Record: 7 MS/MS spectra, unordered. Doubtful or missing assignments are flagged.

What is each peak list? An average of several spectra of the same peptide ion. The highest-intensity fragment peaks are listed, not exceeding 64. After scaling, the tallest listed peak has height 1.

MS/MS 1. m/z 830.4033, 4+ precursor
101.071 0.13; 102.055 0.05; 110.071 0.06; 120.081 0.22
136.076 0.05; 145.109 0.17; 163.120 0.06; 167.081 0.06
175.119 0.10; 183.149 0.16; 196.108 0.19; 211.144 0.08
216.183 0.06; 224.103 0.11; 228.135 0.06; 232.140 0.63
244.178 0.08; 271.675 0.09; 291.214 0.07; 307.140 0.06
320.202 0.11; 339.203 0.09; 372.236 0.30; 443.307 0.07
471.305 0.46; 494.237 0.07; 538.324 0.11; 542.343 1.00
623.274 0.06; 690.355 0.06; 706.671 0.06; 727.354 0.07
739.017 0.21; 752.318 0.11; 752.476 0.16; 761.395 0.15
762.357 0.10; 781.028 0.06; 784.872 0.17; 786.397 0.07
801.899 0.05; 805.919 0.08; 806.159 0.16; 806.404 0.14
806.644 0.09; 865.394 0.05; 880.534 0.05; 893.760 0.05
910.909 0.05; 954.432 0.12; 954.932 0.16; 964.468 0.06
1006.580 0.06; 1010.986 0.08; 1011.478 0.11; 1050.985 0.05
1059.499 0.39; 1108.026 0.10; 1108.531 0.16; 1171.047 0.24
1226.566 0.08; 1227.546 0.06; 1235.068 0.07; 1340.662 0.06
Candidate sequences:
* [iTRAQ4plex]-VQVAPLQGS[Phospho]PPLSHDDRGFEVIEEFDGR: high
Stretches of unproven order: P5-L6, G8-S9, H14-D15, R17-E20, F25-D26
Assigned peaks: y1 (175.119), y2 (232.140), y4 (494.237), y5 (623.274), y6 (752.318), y7 (865.394), y8 (964.468), y12++ (727.354), y13++ (784.872), y15++ (910.909), y16++ (954.432), y17++ (1010.986), y18++ (1059.499), y18+++ (706.671), y19++ (1108.026), y19+++ (739.017), b1 (244.178), b2 (372.236), b3 (471.305), b4 (542.343), b6 (752.476), b7 (880.534), y18-NH3++ (1050.985), y21-H3PO4++ (1171.047), y22-H3PO4++ (1235.068), b9-H3PO4 (1006.580), a1 (216.183), a3 (443.307), precursor-H3PO4++++ (805.919), internal-PL-CO (183.149), internal-PL (211.144), internal-QV (228.135), internal-PLQ (339.203), imm Q (101.071), imm E (102.055), imm H (110.071), imm F (120.081), tag ion (145.109), precursor-H3PO4++++ 13C (806.159), precursor-H3PO4++++ 13C2 (806.404), precursor-H3PO4++++ 13C3 (806.644), y16++ 13C (954.932), y17++ 13C (1011.478), y19++ 13C (1108.531)

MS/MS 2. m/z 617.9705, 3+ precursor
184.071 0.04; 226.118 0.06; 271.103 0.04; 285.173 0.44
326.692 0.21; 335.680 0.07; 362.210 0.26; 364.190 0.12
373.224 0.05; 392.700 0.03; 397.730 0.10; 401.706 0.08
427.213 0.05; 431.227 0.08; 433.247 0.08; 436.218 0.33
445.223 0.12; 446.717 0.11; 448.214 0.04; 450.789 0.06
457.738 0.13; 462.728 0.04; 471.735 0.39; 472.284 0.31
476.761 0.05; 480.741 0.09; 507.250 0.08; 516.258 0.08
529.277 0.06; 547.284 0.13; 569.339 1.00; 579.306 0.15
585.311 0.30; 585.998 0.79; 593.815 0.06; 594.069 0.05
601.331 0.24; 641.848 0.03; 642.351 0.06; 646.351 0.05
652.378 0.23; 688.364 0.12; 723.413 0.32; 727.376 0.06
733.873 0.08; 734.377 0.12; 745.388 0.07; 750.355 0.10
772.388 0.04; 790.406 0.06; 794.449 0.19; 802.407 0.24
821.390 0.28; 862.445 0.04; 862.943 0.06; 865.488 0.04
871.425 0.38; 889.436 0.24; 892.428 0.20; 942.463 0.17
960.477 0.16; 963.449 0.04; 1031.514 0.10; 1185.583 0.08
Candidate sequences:
* [iTRAQ4plex]-VEVESGGSAAAT[Phospho]PPLSR: high
Stretches of unproven order: V1-E2, P13-R17
Assigned peaks: y5 (569.339), y5++ (285.173), y6 (750.355), y7 (821.390), y8 (892.428), y8++ (446.717), b2 (373.224), b3 (472.284), b4 (601.331), b5 (688.364), b6 (745.388), b7 (802.407), b8 (889.436), b9 (960.477), b10 (1031.514), y6-H3PO4 (652.378), y6-H3PO4++ (326.692), y7-H3PO4 (723.413), y7-H3PO4++ (362.210), y8-H3PO4 (794.449), y8-H3PO4++ (397.730), y9-H3PO4 (865.488), y9-H3PO4++ (433.247), y10-H3PO4++ (476.761), b6-H2O (727.376), b8-H2O (871.425), b9-H2O (942.463), b12-H3PO4 (1185.583), precursor-H3PO4+++ (585.311)

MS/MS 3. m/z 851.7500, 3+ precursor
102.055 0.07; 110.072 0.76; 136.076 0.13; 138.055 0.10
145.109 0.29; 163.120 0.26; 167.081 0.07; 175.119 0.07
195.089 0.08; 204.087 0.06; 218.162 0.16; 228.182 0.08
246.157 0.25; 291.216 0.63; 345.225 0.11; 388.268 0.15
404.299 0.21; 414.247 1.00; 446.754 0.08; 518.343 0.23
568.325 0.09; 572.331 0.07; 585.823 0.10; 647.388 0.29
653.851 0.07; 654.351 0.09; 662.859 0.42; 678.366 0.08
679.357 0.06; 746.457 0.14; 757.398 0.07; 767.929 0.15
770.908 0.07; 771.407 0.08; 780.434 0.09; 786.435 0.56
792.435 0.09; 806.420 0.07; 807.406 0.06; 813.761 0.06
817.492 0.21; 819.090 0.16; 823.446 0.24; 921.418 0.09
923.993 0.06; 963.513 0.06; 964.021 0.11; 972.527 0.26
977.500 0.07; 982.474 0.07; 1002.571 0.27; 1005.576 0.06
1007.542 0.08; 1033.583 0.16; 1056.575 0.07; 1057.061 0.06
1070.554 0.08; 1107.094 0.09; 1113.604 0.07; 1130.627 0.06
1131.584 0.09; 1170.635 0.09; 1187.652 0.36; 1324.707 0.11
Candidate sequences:
* [iTRAQ4plex]-TVS[Phospho]PGSVS[Phospho]PIHGQGQAVENLK[iTRAQ4plex]: medium
* [iTRAQ4plex]-TVS[Phospho]PGS[Phospho]VSPIHGQGQAVENLK[iTRAQ4plex]: very low
Assigned peaks for the first candidate: y1 (291.216), y2 (404.299), y3 (518.343), y4 (647.388), y5 (746.457), y6 (817.492), y8 (1002.571), y9 (1130.627), y10 (1187.652), y11 (1324.707), y11++ (662.859), y13++ (767.929), b1 (246.157), b2 (345.225), y9-NH3 (1113.604), y10-NH3 (1170.635), y11-H2O++ (653.851), y11-NH3++ (654.351), y17-H3PO4++ (923.993), y18-H3PO4++ (972.527), b3-H3PO4 (414.247), b5-H3PO4 (568.325), b8-H3PO4 (921.418), a1 (218.162), precursor-H3PO4+++ (819.090), internal-HG (195.089), imm E (102.055), imm H (110.072), tag ion (145.109)

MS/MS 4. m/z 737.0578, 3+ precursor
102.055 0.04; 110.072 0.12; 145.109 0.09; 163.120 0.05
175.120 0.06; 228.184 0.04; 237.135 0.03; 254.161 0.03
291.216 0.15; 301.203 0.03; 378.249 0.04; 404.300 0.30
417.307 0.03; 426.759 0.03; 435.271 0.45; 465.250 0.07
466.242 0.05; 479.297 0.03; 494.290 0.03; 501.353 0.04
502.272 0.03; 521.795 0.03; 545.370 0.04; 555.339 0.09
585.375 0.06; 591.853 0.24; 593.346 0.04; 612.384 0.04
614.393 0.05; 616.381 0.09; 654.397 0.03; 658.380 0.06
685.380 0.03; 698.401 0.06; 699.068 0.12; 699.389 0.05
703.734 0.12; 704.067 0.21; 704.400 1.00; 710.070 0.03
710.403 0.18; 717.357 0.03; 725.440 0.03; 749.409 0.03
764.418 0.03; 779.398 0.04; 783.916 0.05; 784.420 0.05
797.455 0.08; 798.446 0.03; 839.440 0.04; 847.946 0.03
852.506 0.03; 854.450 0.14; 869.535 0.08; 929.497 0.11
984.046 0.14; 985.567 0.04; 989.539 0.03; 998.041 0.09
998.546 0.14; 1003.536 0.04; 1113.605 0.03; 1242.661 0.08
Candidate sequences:
* [iTRAQ4plex]-K[iTRAQ4plex]QS[Phospho]EADLAEPRPDLK[iTRAQ4plex]: high
Stretches of unproven order: E4-D6, L7-E9, P10-R11, P12-D13
Assigned peaks: y1 (291.216), y2 (404.300), y4 (616.381), y6 (869.535), y6++ (435.271), y9++ (591.853), y12++ (749.409), b1 (417.307), b2 (545.370), y6-NH3 (852.506), y6-NH3++ (426.759), y13-H3PO4++ (783.916), y14-H3PO4++ (847.946), b3-H3PO4 (614.393), b6-H3PO4 (929.497), b6-H3PO4++ (465.250), b7-H3PO4++ (521.795), b9-H3PO4 (1242.661), b13-H3PO4++ (854.450), precursor-H3PO4+++ (704.400), internal-PR (254.161), internal-PRPD (466.242), imm E (102.055), tag ion (145.109), y13-H3PO4++ 13C (784.420)

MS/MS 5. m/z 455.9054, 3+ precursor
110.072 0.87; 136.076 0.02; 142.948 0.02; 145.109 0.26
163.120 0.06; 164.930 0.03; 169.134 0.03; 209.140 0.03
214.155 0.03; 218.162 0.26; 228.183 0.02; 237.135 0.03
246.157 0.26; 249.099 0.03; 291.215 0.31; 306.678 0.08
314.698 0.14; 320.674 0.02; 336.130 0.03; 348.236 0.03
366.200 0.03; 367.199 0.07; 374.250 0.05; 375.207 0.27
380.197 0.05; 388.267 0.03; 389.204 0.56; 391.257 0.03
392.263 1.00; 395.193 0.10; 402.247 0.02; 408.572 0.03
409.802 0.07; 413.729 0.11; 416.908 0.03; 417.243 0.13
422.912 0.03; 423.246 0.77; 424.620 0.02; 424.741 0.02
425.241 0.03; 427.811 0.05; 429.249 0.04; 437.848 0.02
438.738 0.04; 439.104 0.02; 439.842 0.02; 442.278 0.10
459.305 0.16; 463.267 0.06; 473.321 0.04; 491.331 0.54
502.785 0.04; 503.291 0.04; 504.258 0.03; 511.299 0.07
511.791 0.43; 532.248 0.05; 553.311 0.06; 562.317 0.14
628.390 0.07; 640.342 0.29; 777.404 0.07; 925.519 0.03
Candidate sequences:
* [iTRAQ4plex]-TPVS[Phospho]EHVTK[iTRAQ4plex]: high
Stretches of unproven order: P2-V3, S4-E5
Assigned peaks: y1 (291.215), y2 (392.263), y3 (491.331), y4 (628.390), y4++ (314.698), b1 (246.157), b3 (442.278), y2-H2O (374.250), y3-H2O (473.321), y6-H3PO4++ (413.729), y7-H3PO4 (925.519), y7-H3PO4++ (463.267), y8-H3PO4++ (511.791), b4-H3PO4 (511.299), b5-H3PO4 (640.342), b6-H3PO4 (777.404), b6-H3PO4++ (389.204), b7-H3PO4++ (438.738), a1 (218.162), precursor-H3PO4+++ (423.246), internal-HV-CO (209.140), internal-HV (237.135), imm H (110.072), tag ion (145.109)

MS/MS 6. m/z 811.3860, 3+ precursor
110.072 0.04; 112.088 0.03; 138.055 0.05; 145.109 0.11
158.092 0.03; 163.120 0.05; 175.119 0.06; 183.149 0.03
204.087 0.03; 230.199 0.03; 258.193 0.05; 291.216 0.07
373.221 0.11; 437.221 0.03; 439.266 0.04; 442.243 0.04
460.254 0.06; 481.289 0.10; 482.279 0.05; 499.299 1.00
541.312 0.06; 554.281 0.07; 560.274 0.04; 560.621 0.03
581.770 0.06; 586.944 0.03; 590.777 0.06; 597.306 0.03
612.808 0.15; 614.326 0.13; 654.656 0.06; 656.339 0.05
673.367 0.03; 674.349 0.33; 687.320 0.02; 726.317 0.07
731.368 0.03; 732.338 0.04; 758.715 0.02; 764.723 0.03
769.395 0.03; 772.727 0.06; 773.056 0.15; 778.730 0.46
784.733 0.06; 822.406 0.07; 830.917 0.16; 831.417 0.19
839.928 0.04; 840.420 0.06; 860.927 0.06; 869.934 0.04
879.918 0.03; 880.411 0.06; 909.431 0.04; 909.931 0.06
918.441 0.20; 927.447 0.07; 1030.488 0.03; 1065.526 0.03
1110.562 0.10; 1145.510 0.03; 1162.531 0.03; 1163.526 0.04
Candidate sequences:
* [iTRAQ4plex]-LDSVDGPGRS[Phospho]PGRQGDDPIGGR: fairly high
Stretches of unproven order: V4-D5, P7-S10, P11-D16, P18-G21
Assigned peaks: y1 (175.119), y5 (499.299), y6 (614.326), y12++ (612.808), y20+++ (687.320), b1 (258.193), b2 (373.221), b3 (460.254), b5 (674.349), b6 (731.368), y1-NH3 (158.092), y5-NH3 (482.279), y6-NH3 (597.306), y17-H3PO4++ (830.917), b3-H2O (442.243), b4-H2O (541.312), b5-H2O (656.339), b10-H3PO4 (1110.562), b16-H3PO4++ (860.927), b17-H3PO4++ (918.441), a1 (230.199), precursor-H3PO4+++ (778.730), imm R-NH3 (112.088), tag ion (145.109), y17-H3PO4++ 13C (831.417)

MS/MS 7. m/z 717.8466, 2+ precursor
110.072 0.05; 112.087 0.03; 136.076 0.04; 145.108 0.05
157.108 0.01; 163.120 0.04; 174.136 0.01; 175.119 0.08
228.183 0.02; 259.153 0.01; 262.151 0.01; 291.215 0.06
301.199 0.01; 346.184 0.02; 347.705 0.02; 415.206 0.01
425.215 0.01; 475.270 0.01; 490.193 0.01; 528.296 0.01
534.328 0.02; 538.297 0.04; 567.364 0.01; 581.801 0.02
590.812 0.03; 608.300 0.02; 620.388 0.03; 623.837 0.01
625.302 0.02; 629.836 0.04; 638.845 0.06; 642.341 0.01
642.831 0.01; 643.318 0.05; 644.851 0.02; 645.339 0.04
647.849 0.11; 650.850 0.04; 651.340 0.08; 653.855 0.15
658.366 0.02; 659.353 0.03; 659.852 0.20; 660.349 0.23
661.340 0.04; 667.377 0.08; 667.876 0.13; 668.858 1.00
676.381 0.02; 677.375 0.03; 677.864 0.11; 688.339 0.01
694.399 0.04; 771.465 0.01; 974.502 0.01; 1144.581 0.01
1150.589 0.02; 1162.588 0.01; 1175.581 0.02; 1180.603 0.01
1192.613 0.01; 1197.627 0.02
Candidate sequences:
* [iTRAQ4plex]-GGSS[Phospho]LDRLYSR: fairly high
Stretches of unproven order: G1-G2, S4-D6
Assigned peaks: y1 (175.119), y2 (262.151), y3 (425.215), y4 (538.297), y5 (694.399), y5++ (347.705), b2 (259.153), b3 (346.184), y1-H2O (157.108), y5-H2O (676.381), y5-NH3 (677.375), b4-H3PO4 (415.206), b5-H3PO4 (528.296), b6-H3PO4 (643.318), b10-H3PO4 (1162.588), b10-H3PO4++ (581.801), a1 (174.136), precursor-H3PO4++ (668.858), imm R-NH3 (112.087), imm Y (136.076), tag ion (145.108)

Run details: Sample: Mus musculus. Peptides were fragmented with HCD.